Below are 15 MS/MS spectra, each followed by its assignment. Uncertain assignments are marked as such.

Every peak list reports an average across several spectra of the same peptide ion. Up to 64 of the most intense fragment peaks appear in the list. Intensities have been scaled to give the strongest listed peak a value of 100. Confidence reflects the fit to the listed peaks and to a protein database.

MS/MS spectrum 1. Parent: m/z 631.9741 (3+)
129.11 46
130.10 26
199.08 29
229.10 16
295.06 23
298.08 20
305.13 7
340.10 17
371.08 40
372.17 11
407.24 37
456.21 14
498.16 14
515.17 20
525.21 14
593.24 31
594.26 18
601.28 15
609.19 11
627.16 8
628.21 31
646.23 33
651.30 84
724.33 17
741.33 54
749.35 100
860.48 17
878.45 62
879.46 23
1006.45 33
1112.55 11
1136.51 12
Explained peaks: 129.11 y1-18 | 199.08 b2-18 | 407.24 y3 | 515.17 b5-17 | 593.24 y5 | 628.21 b6-18 | 646.23 b6 | 651.30 b12(2+) | 741.33 b7-18 | 749.35 y7 | 878.45 y8 | 879.46 y8 M+1 | 1006.45 y9
Peptide call: ESSLDNIEQEVGADIFK
How sure: 0.90
Bond coverage: 6 of 16

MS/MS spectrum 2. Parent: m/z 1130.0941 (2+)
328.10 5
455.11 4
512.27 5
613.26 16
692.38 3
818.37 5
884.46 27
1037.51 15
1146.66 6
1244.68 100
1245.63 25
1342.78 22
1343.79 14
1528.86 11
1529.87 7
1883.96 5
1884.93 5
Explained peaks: 455.11 b4-18 | 884.46 y8 | 1146.66 y10 | 1342.78 y12 | 1343.79 y12 M+1 | 1528.86 y13 | 1529.87 y13 M+1 | 1883.96 y16 | 1884.93 y16 M+1
Peptide call: EFVPEEWVPYVGQALNILR
How sure: 0.90
Bond coverage: 5 of 18

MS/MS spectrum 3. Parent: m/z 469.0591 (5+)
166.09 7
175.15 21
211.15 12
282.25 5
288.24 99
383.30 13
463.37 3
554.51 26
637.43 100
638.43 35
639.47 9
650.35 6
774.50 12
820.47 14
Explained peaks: 175.15 y1 | 282.25 b3 | 288.24 y2 | 383.30 a4 | 554.51 y9(2+) | 637.43 y5 | 638.43 y5 M+1 | 774.50 y6
Peptide call: APLESLKPVEGLGIYHPHDIR
How sure: 0.90
Bond coverage: 6 of 20

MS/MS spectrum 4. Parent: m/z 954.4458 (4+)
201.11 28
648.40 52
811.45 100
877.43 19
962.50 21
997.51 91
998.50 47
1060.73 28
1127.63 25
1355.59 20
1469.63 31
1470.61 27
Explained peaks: 648.40 y5 | 811.45 y6 | 997.51 y7 | 998.50 y7 M+1 | 1060.73 b21(2+) | 1469.63 y12 | 1470.61 y12 M+1
Peptide call: AGAPVDQTIATLAAHLEQGDC(+57.02)IIDGGNEWYENTER
How sure: 0.60

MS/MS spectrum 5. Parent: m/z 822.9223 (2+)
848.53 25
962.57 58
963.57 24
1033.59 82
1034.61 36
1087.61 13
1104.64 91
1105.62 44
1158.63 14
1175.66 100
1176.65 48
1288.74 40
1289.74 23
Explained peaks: 848.53 y8 | 962.57 y9 | 963.57 y9 M+1 | 1033.59 y10 | 1034.61 y10 M+1 | 1087.61 y11-17 | 1104.64 y11 | 1105.62 y11 M+1 | 1158.63 y12-17 | 1175.66 y12 | 1176.65 y12 M+1 | 1288.74 y13 | 1289.74 y13 M+1
Peptide call: AADVLAAANTAAEVAMR
How sure: 0.90
Bond coverage: 6 of 16

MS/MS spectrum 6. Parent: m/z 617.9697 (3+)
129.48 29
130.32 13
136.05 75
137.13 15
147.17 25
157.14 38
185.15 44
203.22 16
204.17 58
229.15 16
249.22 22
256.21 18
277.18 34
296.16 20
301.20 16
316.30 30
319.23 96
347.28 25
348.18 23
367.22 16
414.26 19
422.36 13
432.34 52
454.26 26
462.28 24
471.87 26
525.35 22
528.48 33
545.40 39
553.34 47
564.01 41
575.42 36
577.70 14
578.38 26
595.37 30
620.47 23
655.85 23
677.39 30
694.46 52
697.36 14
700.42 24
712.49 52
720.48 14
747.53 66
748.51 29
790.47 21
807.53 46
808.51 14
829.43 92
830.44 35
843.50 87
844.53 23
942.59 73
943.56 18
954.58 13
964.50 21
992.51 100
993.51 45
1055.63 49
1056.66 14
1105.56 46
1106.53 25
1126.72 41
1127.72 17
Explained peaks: 136.05 Y immonium | 147.17 y1 | 204.17 y2 | 277.18 b6(2+) | 301.20 y3-18 | 319.23 y3 | 414.26 y4-18 | 432.34 y4 | 454.26 b5 | 525.35 a6 | 545.40 y5 | 553.34 b6 or b10(2+) | 700.42 b7 | 747.53 y7 | 748.51 y7 M+1 | 829.43 b8 | 830.44 b8 M+1 | 992.51 b9 | 993.51 b9 M+1 | 1105.56 b10 | 1106.53 b10 M+1
Peptide call: DGGSHVFEYLMALLN(+0.98)GK
How sure: 0.99
Bond coverage: 11 of 16

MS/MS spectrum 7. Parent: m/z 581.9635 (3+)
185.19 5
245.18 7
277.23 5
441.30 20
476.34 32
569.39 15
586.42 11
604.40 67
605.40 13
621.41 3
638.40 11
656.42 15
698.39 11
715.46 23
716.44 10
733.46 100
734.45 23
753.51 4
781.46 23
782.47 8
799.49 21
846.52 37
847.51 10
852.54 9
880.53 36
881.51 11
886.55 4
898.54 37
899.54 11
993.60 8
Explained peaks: 245.18 y2-17 | 476.34 y4 | 586.42 y5-18 or y10-18(2+) | 604.40 y5 | 605.40 y5 M+1 | 715.46 y6-18 | 733.46 y6 | 734.45 y6 M+1 | 781.46 b7-18 | 799.49 b7 | 846.52 y7 | 847.51 y7 M+1 | 880.53 b8-18 | 881.51 b8-18 M+1 | 898.54 b8 | 899.54 b8 M+1 | 993.60 b9-18
Peptide call: ELSKPDEVIEQVDSR
How sure: 0.90
Bond coverage: 5 of 14

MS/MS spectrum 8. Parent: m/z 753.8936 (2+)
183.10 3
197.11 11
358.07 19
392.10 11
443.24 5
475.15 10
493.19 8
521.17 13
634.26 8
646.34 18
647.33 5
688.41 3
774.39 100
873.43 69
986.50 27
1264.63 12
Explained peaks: 358.07 b3 | 443.24 y4-17 | 493.19 a4 | 521.17 b4 | 634.26 b5 | 646.34 y6 | 647.33 y6 M+1 | 774.39 y8 | 873.43 y9 | 986.50 y10 | 1264.63 y12
Peptide call: ELDYLVGAVSSPTR
How sure: 0.90
Bond coverage: 6 of 13

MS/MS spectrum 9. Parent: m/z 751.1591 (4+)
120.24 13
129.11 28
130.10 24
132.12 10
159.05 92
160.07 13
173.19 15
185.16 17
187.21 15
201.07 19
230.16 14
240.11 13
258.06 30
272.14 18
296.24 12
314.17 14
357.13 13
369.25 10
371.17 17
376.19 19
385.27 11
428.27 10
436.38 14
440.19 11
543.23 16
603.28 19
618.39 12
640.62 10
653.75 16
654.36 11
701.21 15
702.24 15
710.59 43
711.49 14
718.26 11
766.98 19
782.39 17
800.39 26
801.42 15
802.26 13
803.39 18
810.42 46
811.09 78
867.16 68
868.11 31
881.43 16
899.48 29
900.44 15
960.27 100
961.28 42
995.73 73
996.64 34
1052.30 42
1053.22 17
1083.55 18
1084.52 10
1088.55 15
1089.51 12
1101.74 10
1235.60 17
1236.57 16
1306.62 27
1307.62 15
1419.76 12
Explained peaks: 129.11 y1-18 | 159.05 W immonium | 187.21 b3(2+) | 230.16 a2 | 240.11 b2-18 | 258.06 b2 | 272.14 b5(2+) | 376.19 y4 | 543.23 b5 | 603.28 y6 | 618.39 y11(2+) | 640.62 y17(3+) | 710.59 y13(2+) | 718.26 y7 | 766.98 y14(2+) | 782.39 b7-18 | 800.39 b7 | 801.42 b7 M+1 | 810.42 y15(2+) | 867.16 y16(2+) | 881.43 b8-18 | 899.48 b8 | 900.44 b8 M+1 | 960.27 y17(2+) | 995.73 y18(2+) | 1052.30 y19(2+) | 1083.55 b10 | 1084.52 b10 M+1 | 1088.55 y10 | 1089.51 y10 M+1 | 1101.74 y20(2+) | 1235.60 y11 | 1236.57 y11 M+1 | 1306.62 y12 | 1307.62 y12 M+1 | 1419.76 y13
Peptide call: EKDGIWAVLAWLSIIAFKNKDNLGGDK
How sure: 0.99
Bond coverage: 17 of 26

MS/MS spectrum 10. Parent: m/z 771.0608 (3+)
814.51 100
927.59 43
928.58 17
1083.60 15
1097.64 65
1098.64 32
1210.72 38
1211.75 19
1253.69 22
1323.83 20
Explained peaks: 814.51 y8 | 927.59 y9 | 928.58 y9 M+1 | 1083.60 b10-18 | 1097.64 y11 | 1098.64 y11 M+1 | 1210.72 y12 | 1211.75 y12 M+1 | 1253.69 b12-18 | 1323.83 y13
Peptide call: ESFESGTLHLIGLLSDGGVHSR
How sure: 0.60

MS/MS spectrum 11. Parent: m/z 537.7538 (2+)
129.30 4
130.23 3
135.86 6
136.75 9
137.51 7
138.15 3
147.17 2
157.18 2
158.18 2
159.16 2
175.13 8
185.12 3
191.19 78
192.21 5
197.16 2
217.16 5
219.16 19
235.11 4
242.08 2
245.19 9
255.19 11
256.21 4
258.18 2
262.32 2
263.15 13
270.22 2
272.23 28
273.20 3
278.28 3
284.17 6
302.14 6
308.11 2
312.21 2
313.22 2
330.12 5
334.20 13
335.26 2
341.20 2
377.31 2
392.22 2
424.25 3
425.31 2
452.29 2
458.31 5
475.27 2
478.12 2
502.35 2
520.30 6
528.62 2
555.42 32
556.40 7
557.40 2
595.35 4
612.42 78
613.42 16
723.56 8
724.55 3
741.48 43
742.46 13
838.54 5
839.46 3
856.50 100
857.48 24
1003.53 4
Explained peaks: 157.18 y1-18 | 159.16 W immonium | 175.13 y1 | 191.19 a2 | 219.16 b2 | 255.19 y2-17 | 272.23 y2 | 278.28 y4(2+) | 334.20 b3 | 458.31 y3 | 520.30 b5 | 555.42 y4 | 556.40 y4 M+1 | 595.35 y5-17 | 612.42 y5 | 613.42 y5 M+1 | 741.48 y6 | 742.46 y6 M+1 | 838.54 y7-18 | 856.50 y7 | 857.48 y7 M+1 | 1003.53 y8
Peptide call: AFDEGPWPR
How sure: 0.99
Bond coverage: 8 of 8

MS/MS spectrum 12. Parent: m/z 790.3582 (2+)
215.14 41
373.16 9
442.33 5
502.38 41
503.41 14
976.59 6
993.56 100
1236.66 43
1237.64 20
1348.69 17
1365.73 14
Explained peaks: 215.14 b2 | 502.38 y4 | 503.41 y4 M+1 | 976.59 y8-17 | 993.56 y8 | 1236.66 y10 | 1237.64 y10 M+1 | 1348.69 y11-17 | 1365.73 y11
Peptide call: DVENETQMMVLDR
How sure: 0.90
Bond coverage: 4 of 12

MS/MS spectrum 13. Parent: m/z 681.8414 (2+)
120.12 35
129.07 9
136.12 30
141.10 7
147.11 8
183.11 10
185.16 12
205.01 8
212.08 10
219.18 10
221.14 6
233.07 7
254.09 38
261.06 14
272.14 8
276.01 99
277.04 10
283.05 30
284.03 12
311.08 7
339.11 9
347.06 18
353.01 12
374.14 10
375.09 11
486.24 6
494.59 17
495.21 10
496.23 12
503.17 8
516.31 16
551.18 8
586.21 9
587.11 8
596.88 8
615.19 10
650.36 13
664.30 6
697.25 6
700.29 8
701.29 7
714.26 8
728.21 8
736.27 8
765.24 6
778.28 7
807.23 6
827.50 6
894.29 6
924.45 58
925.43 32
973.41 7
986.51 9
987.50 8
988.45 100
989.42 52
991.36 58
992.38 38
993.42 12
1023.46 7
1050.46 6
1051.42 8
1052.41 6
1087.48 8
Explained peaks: 129.07 b2 or y1-18 | 147.11 y1 | 261.06 y3 | 276.01 b3 | 347.06 a4 | 374.14 y4 | 375.09 b4 | 486.24 y5-17 | 503.17 y5 | 650.36 y6 | 778.28 y7 | 988.45 y9 | 1087.48 y10
Peptide call: AGM(+15.99)VPLQM(+15.99)ELGGK
How sure: 0.99
Bond coverage: 8 of 12

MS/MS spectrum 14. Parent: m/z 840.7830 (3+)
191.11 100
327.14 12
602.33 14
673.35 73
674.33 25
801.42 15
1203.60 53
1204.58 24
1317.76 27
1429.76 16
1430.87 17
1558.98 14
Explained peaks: 191.11 a2 | 602.33 y11(2+) | 673.35 y6 | 674.33 y6 M+1 | 801.42 y7 | 1203.60 y11 | 1317.76 b13 | 1429.76 y13 | 1430.87 y13 M+1
Peptide call: AFLSTADSAVQLLTEATKPVSGWK
How sure: 0.60

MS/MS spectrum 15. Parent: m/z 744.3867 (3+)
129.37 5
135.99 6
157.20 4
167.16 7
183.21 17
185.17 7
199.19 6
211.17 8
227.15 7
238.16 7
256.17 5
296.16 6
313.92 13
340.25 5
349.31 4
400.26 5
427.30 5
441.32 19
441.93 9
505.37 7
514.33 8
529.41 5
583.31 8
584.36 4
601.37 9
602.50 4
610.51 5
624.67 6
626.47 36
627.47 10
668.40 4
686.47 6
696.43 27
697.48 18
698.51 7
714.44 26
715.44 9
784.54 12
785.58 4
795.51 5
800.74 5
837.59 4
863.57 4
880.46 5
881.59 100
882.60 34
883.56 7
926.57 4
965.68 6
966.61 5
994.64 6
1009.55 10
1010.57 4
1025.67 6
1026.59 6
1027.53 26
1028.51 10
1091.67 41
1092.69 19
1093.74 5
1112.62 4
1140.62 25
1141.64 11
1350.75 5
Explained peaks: 157.20 y1-18 | 313.92 y6(2+) | 349.31 y7(2+) | 400.26 b3 | 441.32 y9(2+) | 514.33 b5 | 529.41 y5 | 583.31 b6-18 | 584.36 b6-18 M+1 | 601.37 b6 | 602.50 b6 M+1 | 610.51 b12-18(2+) | 626.47 y6 | 627.47 y6 M+1 | 696.43 b7-18 | 697.48 y7 | 698.51 y7 M+1 | 714.44 b7 | 715.44 b7 M+1 | 784.54 y8 | 785.58 y8 M+1 | 863.57 y9-18 | 881.59 y9 | 882.60 y9 M+1 | 994.64 y10 | 1009.55 b10-18 | 1010.57 b10-18 M+1 | 1027.53 b10 | 1028.51 b10 M+1 | 1091.67 y11 | 1092.69 y11 M+1 | 1140.62 b11 | 1141.64 b11 M+1 | 1350.75 b13
Peptide call: DFHGGSIPSELPLPSAPGVTPR
How sure: 0.99
Bond coverage: 12 of 21

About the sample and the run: This sample is of Zea mays origin. MS/MS fragmentation: HCD. Expect fragment mass errors of up to 0.5 m/z.